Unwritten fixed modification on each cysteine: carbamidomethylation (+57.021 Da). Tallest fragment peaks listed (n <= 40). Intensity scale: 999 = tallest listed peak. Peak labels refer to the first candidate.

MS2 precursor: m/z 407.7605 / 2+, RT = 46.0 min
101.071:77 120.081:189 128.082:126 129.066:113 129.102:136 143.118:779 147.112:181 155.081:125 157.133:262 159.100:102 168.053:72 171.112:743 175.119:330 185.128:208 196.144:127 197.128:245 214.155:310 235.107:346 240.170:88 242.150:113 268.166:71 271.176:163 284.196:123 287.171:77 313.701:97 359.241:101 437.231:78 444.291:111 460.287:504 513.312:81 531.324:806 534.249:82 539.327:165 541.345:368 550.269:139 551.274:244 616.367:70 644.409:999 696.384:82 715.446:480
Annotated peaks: 175.119 is y1 +R; 359.241 is y3 +AI; 460.287 is y4 +T; 531.324 is y5 +A; 644.409 is y6 +L; 715.446 is y7 +A; 171.112 is b2 +VA; 284.196 is b3 +L; 271.176 is y2-17; 513.312 is y5-18; 313.701 is y6-18^2+; 143.118 is a2; 157.133 is int(AL-28); 185.128 is int(AL)
What it could be:
#1 VALATAIR: 95%
Elemental formula: C36H67N11O10; Mass error: -1.0 ppm; Matched intensity: 60%; Backbone bonds with an ion: 6 of 7; Order not fixed by the main ion series: A6-I7

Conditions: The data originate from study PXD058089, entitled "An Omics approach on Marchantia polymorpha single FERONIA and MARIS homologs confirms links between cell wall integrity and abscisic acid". Sample: Marchantia polymorpha. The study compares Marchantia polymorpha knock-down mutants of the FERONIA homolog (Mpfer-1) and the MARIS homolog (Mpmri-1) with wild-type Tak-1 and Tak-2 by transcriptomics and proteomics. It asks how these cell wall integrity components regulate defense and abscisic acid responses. Sample details: run type: fraction series; material: thallus with rhizoids; pooled conditions: Tak-1, Tak-2, Mpfer-1, Mpmri-1; extract: strong cation exchange fractionation; fraction: SCX fraction 7. The proteins were cleaved with trypsin. The measurements used Q Exactive Plus as the mass spectrometer and HCD for fragmentation.